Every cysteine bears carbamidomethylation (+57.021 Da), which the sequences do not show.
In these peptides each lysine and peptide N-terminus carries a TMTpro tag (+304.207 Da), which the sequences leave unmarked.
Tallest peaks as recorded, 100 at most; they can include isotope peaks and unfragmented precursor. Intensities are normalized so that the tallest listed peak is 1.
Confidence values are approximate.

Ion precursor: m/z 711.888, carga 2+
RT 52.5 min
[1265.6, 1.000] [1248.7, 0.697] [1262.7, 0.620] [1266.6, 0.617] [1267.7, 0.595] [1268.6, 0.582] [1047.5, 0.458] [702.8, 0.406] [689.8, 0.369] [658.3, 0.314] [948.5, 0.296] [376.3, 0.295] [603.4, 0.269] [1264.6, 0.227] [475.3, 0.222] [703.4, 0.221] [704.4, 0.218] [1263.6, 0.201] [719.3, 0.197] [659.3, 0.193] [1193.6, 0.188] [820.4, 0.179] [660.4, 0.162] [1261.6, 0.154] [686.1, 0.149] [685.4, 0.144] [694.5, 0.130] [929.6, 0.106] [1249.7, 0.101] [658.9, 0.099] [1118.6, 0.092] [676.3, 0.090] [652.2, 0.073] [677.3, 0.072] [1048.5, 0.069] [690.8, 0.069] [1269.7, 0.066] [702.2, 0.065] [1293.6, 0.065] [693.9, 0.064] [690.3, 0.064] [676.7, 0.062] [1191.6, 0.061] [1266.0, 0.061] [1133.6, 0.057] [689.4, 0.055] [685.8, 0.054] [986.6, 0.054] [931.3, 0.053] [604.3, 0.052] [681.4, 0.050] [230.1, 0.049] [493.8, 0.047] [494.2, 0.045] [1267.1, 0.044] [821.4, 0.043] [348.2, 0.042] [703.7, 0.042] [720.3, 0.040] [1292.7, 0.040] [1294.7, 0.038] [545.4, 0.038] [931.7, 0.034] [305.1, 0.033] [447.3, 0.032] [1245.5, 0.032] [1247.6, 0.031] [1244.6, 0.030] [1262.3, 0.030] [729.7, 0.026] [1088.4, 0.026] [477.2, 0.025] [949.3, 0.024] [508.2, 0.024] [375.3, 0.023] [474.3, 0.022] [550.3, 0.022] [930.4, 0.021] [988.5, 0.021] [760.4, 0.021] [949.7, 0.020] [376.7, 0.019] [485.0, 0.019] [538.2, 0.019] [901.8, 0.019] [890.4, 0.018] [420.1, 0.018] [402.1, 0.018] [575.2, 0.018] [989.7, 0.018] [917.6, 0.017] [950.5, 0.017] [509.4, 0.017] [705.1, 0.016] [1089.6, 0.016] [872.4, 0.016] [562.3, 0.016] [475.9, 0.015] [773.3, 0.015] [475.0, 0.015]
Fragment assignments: 348.2 a1 | 376.3 b1 | 447.3 a2 | 475.3 b2 | 477.2 y4-NH3 | 494.2 y4 | 603.4 b3 | 702.8 parent-H2O(2+) | 704.4 b4 | 719.3 y6 | 720.3 y6 isotope | 820.4 y7 | 821.4 y7 isotope | 929.6 b6 | 948.5 y8 | 949.3 y8 isotope | 986.6 b7 | 1047.5 y9 | 1048.5 y9 isotope | 1133.6 b8 | 1248.7 b9 | 1249.7 b9 isotope
Proposed peptide: AVQTPQGFDR, probability 0.99
Mods: only the fixed ones | Chemical formula: C56[13C]7H100N16[15N]2O19 | Calculated mass: 1421.7588 Da | Bonds covered: 8 of 9 | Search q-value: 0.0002 | Source protein: 2-C-methyl-D-erythritol 4-phosphate cytidylyltransferase (ispD, A0ABY3WTG7) | Organism: Streptomyces formicae | Order not fixed by the main ion series: P5-Q6

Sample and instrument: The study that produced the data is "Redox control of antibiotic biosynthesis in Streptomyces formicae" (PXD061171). The origin of the sample is Streptomyces formicae. The sample: material: whole-cell biomass; medium: SFM agar; time: 5 days growth. Cleavage enzyme: trypsin. The mass spectrometer used was Orbitrap Eclipse, with CID as the fragmentation method. Fragment tolerance: 0.5 m/z.